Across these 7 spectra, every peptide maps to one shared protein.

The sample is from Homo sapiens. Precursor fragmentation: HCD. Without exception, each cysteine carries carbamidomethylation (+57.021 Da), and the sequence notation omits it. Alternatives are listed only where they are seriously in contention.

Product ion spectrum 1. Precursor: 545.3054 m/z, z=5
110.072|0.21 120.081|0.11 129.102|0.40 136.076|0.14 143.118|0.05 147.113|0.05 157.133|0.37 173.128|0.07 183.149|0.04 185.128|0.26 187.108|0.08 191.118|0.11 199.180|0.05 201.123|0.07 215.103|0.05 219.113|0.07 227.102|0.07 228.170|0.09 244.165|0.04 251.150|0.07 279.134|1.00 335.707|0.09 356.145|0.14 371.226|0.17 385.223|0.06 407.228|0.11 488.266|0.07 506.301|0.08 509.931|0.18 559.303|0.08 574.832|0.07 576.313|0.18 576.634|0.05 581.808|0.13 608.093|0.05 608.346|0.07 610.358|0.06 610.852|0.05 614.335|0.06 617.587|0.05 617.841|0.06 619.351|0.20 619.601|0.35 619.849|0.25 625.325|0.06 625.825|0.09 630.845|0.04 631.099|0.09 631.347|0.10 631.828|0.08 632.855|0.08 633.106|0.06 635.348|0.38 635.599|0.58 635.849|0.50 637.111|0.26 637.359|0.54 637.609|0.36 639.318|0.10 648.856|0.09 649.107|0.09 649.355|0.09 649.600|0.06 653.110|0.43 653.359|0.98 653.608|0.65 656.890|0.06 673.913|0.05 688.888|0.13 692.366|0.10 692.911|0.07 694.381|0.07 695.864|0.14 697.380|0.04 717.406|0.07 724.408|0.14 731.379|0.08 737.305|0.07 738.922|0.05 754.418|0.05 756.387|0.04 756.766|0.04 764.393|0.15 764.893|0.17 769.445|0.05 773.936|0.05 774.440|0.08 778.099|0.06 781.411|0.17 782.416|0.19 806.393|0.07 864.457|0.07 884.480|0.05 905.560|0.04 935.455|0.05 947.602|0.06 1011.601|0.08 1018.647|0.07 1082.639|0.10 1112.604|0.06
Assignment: IAALRM[+15.9949]PLLSLHLDVKENGEVKPY (prob. 0.99)
Identified fragments: 279.134 -> y2 | 635.348 -> y5 | 157.133 -> a2 | 185.128 -> b2 | 110.072 -> H immonium | 509.931 -> y13³⁺ | 764.893 -> y13²⁺+i | 764.393 -> y13²⁺ | 695.864 -> y12²⁺ | 136.076 -> Y immonium | 581.808 -> y10²⁺ | 407.228 -> y3 | 692.366 -> y6 | 1082.639 -> b10 | 639.318 -> y11²⁺ | 228.170 -> a3 | 506.301 -> y4 | 864.457 -> y15²⁺ | 1018.647 -> b10-CH4SO | 806.393 -> y7 | 488.266 -> int(ALRM[+15.9949]) | 614.335 -> y16³⁺ | 385.223 -> b7²⁺ | 576.634 -> y15³⁺ | 769.445 -> b7 | 935.455 -> y8

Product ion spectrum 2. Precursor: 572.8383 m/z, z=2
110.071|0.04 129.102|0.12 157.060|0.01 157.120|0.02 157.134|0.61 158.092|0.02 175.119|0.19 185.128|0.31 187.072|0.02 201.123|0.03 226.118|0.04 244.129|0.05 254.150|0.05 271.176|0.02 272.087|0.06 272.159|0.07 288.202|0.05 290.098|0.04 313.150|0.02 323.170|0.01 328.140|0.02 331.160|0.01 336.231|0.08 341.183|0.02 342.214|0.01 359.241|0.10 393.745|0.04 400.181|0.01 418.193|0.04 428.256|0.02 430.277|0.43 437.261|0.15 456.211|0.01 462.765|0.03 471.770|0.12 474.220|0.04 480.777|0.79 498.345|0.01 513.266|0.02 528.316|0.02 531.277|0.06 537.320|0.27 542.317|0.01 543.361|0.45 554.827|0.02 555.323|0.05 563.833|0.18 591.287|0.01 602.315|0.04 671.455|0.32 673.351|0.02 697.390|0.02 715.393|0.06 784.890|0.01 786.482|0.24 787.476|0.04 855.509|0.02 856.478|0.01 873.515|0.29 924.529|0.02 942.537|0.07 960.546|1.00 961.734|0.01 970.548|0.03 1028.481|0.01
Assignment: ALSSDKIAALR (prob. 0.99)
Identified fragments: 960.546 -> y9 | 480.777 -> y9²⁺ | 157.134 -> a2 | 543.361 -> y5 | 430.277 -> y4 | 671.455 -> y6 | 185.128 -> b2 | 873.515 -> y8 | 537.320 -> y10²⁺ | 786.482 -> y7 | 175.119 -> y1 | 563.833 -> precursor-H2O²⁺ | 437.261 -> y8²⁺ | 471.770 -> y9-H2O²⁺ | 359.241 -> y3 | 336.231 -> y6²⁺ | 942.537 -> y9-H2O | 272.159 -> b3 | 715.393 -> b7 | 272.087 -> int(SSD-H2O) | 288.202 -> y2 | 244.129 -> int(DK) | 254.150 -> b3-H2O | 602.315 -> b6 | 393.745 -> y7²⁺ | 290.098 -> int(SSD) | 418.193 -> int(SSDK) | 474.220 -> b5 | 201.123 -> int(LS) | 970.548 -> b10 | 855.509 -> y8-H2O | 697.390 -> b7-H2O | 341.183 -> b4-H2O | 271.176 -> y2-NH3 | 528.316 -> y10-H2O²⁺ | 158.092 -> y1-NH3 | 313.150 -> int(SDK-H2O) | 428.256 -> y8-H2O²⁺ | 456.211 -> b5-H2O | 331.160 -> int(SDK) | 342.214 -> y3-NH3

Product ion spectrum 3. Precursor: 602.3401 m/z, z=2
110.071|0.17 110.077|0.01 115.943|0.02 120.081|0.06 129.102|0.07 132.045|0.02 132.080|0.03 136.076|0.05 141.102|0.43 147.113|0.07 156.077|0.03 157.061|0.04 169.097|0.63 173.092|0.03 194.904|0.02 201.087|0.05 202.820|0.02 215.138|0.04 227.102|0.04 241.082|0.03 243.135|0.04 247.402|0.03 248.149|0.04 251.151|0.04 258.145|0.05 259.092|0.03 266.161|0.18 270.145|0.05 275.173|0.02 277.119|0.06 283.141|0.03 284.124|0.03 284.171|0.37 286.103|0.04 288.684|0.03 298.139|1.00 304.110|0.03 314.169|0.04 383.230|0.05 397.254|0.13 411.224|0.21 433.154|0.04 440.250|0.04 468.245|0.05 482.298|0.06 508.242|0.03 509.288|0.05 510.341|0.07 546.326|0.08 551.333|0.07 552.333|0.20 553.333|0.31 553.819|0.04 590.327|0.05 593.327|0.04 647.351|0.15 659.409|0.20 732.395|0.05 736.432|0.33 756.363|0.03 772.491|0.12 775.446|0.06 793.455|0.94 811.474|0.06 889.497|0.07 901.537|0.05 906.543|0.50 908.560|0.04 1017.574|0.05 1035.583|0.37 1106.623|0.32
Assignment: PAELGPQ[+0.9840]LLHK (prob. 0.99)
Identified fragments: 298.139 -> b3 | 793.455 -> y7 | 169.097 -> b2 | 906.543 -> y8 | 141.102 -> a2 | 1035.583 -> y9 | 284.171 -> y2 | 736.432 -> y6 | 1106.623 -> y10 | 411.224 -> b4 | 266.161 -> y2-H2O | 110.071 -> H immonium | 397.254 -> y3 | 147.113 -> y1 | 129.102 -> y1-H2O | 510.341 -> y4 | 201.087 -> int(AE) | 468.245 -> b5 | 590.327 -> int(PQ[+0.9840]LLH) | 1017.574 -> y9-H2O | 383.230 -> a4 | 509.288 -> y9-H2O²⁺ | 270.145 -> a3 | 227.102 -> int(PQ[+0.9840]) | 215.138 -> int(EL-CO) | 440.250 -> a5 | 251.151 -> int(LH) | 553.819 -> y10²⁺ | 243.135 -> int(EL) | 314.169 -> int(AEL) | 284.124 -> int(GPQ[+0.9840]) | 173.092 -> int(AE-CO)

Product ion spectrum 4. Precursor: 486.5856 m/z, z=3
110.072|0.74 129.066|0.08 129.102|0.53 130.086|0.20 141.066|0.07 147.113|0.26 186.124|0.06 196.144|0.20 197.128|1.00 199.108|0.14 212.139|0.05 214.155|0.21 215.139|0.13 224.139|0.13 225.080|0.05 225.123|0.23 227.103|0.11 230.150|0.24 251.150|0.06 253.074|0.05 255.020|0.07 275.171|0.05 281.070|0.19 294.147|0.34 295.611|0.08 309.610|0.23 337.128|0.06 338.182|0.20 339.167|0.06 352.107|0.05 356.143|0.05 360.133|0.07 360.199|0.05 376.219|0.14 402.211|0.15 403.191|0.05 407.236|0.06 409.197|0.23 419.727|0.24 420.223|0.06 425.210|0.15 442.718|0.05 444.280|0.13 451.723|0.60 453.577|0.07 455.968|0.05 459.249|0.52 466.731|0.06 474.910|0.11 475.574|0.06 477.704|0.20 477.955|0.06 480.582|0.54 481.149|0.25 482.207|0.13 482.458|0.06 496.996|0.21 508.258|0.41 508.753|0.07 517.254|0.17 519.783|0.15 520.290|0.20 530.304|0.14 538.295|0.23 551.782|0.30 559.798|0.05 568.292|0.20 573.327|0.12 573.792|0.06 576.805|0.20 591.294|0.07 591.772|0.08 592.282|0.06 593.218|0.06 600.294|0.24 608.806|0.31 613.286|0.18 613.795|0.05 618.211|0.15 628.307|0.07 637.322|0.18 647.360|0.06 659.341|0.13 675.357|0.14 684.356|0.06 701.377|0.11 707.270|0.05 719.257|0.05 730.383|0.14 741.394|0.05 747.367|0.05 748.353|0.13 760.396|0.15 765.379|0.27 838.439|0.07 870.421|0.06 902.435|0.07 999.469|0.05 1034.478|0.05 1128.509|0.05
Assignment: QLNSLHQETIM[+15.9949]K (prob. 0.99)
Identified fragments: 197.128 -> int(TI-H2O) | 110.072 -> H immonium | 451.723 -> y7²⁺ | 480.582 -> precursor-H2O³⁺ | 129.102 -> y1-H2O | 294.147 -> y2 | 608.806 -> y10²⁺ | 551.782 -> y9²⁺ | 765.379 -> y6 | 147.113 -> y1 | 419.727 -> y7-CH4SO²⁺ | 230.150 -> y2-CH4SO | 600.294 -> y10-NH3²⁺ | 538.295 -> b5-H2O | 225.123 -> b2-NH3 | 214.155 -> a2 | 338.182 -> b3-H2O | 576.805 -> y10-CH4SO²⁺ | 130.086 -> y1-NH3 | 637.322 -> y5 | 517.254 -> b9-H2O²⁺ | 425.210 -> b4-H2O | 402.211 -> b7-H2O²⁺ | 519.783 -> y9-CH4SO²⁺ | 675.357 -> b6-H2O | 224.139 -> b2-H2O | 444.280 -> y4-CH4SO | 748.353 -> y6-NH3 | 215.139 -> int(TI) | 573.327 -> y5-CH4SO | 701.377 -> y6-CH4SO | 902.435 -> y7 | 838.439 -> y7-CH4SO | 466.731 -> b8-H2O²⁺ | 251.150 -> int(LH) | 573.792 -> b10-H2O²⁺ | 407.236 -> y3 | 339.167 -> b3-NH3 | 747.367 -> y6-H2O | 442.718 -> y7-H2O²⁺ | 1034.478 -> b9-NH3

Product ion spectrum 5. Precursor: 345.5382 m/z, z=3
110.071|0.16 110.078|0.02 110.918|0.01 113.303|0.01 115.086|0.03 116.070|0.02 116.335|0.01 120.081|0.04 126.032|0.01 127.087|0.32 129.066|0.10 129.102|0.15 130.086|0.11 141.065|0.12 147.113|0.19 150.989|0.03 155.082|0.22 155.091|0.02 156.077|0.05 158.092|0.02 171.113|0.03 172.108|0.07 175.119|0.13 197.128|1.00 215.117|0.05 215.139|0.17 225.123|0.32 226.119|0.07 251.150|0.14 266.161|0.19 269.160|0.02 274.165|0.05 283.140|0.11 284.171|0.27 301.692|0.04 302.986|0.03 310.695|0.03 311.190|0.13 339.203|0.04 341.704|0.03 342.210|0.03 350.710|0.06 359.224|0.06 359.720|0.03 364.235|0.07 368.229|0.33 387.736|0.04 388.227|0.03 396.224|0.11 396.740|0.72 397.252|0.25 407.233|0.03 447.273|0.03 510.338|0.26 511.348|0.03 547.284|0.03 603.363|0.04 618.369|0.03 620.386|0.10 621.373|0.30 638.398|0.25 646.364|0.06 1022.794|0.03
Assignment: ELGPQLLHK (prob. 0.99)
Identified fragments: 396.740 -> y7²⁺ | 368.229 -> y6²⁺ | 225.123 -> b2-H2O | 127.087 -> int(GP-CO) | 621.373 -> y5-NH3 | 284.171 -> y2 | 510.338 -> y4 | 397.252 -> y3 | 638.398 -> y5 | 155.082 -> int(GP) | 147.113 -> y1 | 266.161 -> y2-H2O | 215.139 -> a2 | 110.071 -> H immonium | 129.102 -> y1-H2O | 251.150 -> int(LH) | 311.190 -> y5-NH3²⁺ | 396.224 -> int(LGPQ) | 283.140 -> int(GPQ) | 130.086 -> y1-NH3 | 364.235 -> int(LLH) | 226.119 -> int(PQ) | 339.203 -> int(PQL) | 388.227 -> y7-NH3²⁺ | 171.113 -> int(LG)

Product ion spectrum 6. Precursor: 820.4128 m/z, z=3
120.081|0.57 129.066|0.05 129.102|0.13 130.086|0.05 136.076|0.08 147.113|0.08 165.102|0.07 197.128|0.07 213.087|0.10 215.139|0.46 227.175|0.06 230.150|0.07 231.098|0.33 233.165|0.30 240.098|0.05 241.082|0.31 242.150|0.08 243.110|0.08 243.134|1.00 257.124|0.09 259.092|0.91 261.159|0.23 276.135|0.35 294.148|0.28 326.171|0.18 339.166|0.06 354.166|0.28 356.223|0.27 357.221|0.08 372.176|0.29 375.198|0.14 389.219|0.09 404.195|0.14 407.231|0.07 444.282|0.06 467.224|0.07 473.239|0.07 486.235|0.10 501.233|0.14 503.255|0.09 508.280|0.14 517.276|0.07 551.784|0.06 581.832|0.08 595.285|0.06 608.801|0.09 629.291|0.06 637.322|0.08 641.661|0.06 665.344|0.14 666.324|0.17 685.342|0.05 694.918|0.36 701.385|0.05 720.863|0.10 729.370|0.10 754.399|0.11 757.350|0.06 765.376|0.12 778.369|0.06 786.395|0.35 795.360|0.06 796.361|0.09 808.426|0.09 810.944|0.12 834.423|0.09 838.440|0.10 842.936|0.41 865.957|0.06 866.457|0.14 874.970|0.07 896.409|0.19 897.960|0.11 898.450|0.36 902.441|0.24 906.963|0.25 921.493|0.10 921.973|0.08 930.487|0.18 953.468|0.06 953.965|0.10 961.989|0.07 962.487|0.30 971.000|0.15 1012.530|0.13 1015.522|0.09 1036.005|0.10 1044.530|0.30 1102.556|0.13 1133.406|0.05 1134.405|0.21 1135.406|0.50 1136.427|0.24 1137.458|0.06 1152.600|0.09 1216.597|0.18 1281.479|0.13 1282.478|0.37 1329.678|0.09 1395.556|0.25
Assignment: EEIFQQLNQLNSLHQETIM[+15.9949]K (prob. 0.99)
Identified fragments: 243.134 -> int(EI) | 259.092 -> b2 | 120.081 -> F immonium | 215.139 -> int(TI) | 842.936 -> y14²⁺ | 898.450 -> y15-NH3²⁺ | 276.135 -> int(FQ) | 786.395 -> y13²⁺ | 231.098 -> a2 | 241.082 -> b2-H2O | 233.165 -> int(IF-CO) | 1044.530 -> y17²⁺ | 962.487 -> y16-NH3²⁺ | 372.176 -> b3 | 354.166 -> b3-H2O | 294.148 -> y2 | 906.963 -> y15²⁺ | 902.441 -> y7 | 261.159 -> int(IF) | 1216.597 -> y10 | 971.000 -> y16²⁺ | 404.195 -> int(FQQ) | 665.344 -> y11²⁺ | 508.280 -> y4 | 501.233 -> b4-H2O | 1012.530 -> y17-CH4SO²⁺ | 1102.556 -> y9 | 129.102 -> y1-H2O | 765.376 -> y6 | 897.960 -> y15-H2O²⁺ | 754.399 -> y13-CH4SO²⁺ | 720.863 -> y12-NH3²⁺ | 838.440 -> y7-CH4SO | 729.370 -> y12²⁺ | 608.801 -> y10²⁺ | 834.423 -> y14-NH3²⁺ | 1015.522 -> y8 | 1329.678 -> y11 | 1152.600 -> y10-CH4SO | 257.124 -> int(QQ) | 389.219 -> y3-H2O | 637.322 -> y5 | 243.110 -> int(NQ) | 242.150 -> int(QL) | 147.113 -> y1 | 230.150 -> y2-CH4SO | 407.231 -> y3 | 874.970 -> y15-CH4SO²⁺ | 517.276 -> int(IFQQ) | 197.128 -> int(TI-H2O) | 961.989 -> y16-H2O²⁺ | 757.350 -> b6-H2O | 629.291 -> b5-H2O | 551.784 -> y9²⁺ | 444.282 -> y4-CH4SO | 130.086 -> y1-NH3 | 701.385 -> y6-CH4SO

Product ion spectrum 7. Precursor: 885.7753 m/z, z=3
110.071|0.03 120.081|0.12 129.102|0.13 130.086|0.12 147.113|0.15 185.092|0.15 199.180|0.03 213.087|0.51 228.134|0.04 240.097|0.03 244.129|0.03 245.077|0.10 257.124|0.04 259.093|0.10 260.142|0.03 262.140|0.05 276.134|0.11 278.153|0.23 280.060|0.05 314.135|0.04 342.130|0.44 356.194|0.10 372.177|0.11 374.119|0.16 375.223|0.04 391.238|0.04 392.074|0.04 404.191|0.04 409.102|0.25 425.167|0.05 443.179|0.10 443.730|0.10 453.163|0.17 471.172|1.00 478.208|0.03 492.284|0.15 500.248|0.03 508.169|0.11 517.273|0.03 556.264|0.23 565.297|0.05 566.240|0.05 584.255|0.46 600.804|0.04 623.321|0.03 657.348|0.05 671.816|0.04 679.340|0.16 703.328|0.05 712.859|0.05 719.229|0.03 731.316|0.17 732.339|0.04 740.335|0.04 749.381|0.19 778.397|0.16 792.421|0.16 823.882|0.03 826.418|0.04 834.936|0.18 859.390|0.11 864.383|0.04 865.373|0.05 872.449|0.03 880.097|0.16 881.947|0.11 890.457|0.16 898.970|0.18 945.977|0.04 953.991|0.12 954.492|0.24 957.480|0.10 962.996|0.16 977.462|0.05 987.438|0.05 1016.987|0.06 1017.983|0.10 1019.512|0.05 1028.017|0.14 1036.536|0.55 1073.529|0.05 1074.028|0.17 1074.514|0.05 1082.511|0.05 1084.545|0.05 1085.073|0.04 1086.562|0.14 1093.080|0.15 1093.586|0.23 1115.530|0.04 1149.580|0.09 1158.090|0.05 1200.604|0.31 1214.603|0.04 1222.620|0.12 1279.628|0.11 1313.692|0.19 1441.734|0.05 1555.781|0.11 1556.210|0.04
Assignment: PDEEIFQQLNQLNSLHQETIMK (prob. 0.99)
Identified fragments: 471.172 -> b4 | 1036.536 -> y17²⁺ | 213.087 -> b2 | 584.255 -> b5 | 342.130 -> b3 | 1200.604 -> y10 | 954.492 -> y16-NH3²⁺ | 556.264 -> a5 | 1093.586 -> y18²⁺+i | 278.153 -> y2 | 1313.692 -> y11 | 749.381 -> y6 | 898.970 -> y15²⁺ | 834.936 -> y14²⁺ | 731.316 -> b6 | 453.163 -> b4-H2O | 374.119 -> int(DEE) | 962.996 -> y16²⁺ | 880.097 -> precursor-NH3³⁺ | 778.397 -> y13²⁺ | 890.457 -> y15-NH3²⁺ | 185.092 -> a2 | 1093.080 -> y18²⁺ | 492.284 -> y4 | 147.113 -> y1 | 1028.017 -> y17-NH3²⁺ | 1086.562 -> y9 | 129.102 -> y1-H2O | 120.081 -> F immonium | 953.991 -> y16-H2O²⁺ | 130.086 -> y1-NH3 | 372.177 -> int(EEI) | 1279.628 -> y21²⁺ | 276.134 -> int(FQ) | 859.390 -> b7 | 1555.781 -> y13 | 356.194 -> int(QLN) | 1017.983 -> b17²⁺ | 443.179 -> a4 | 245.077 -> int(DE) | 443.730 -> y7²⁺ | 259.093 -> int(EE) | 1441.734 -> y12 | 987.438 -> b8 | 712.859 -> y12-NH3²⁺ | 703.328 -> a6 | 657.348 -> y11²⁺ | 1082.511 -> b18²⁺ | 566.240 -> b5-H2O | 314.135 -> a3 | 600.804 -> y10²⁺ | 404.191 -> int(FQQ) | 228.134 -> int(LN) | 826.418 -> y14-NH3²⁺ | 391.238 -> y3 | 257.124 -> int(QQ) | 517.273 -> int(IFQQ) | 110.071 -> H immonium | 260.142 -> y2-H2O

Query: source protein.
COMM domain-containing protein 8 (COMMD8, Q9NX08).

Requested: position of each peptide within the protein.
PAELGPQLLHK (16-26), ELGPQLLHK (18-26), PDEEIFQQLNQLNSLHQETIMK (71-92), EEIFQQLNQLNSLHQETIMK (73-92), QLNSLHQETIMK (81-92), ALSSDKIAALR (127-137), IAALRMPLLSLHLDVKENGEVKPY (133-156).

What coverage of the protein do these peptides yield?
covered=63; length=183 residues; coverage=34%